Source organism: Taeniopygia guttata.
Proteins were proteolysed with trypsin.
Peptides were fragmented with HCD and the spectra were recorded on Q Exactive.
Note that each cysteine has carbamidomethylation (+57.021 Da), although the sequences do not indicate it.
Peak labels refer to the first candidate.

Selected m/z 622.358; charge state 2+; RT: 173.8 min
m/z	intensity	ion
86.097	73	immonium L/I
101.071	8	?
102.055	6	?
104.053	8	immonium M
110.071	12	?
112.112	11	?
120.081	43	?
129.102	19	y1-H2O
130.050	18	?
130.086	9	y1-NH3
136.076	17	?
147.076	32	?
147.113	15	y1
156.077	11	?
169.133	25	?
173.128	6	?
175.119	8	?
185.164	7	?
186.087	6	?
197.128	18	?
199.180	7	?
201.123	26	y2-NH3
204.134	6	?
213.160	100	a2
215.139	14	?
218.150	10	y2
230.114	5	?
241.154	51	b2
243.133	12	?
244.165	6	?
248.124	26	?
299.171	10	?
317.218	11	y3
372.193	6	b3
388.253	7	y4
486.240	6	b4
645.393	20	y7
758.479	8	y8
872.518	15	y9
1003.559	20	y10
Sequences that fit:
  (+26.02)-TLMNLGSLAVAK, 80%
Neutral mass: 1242.701 Da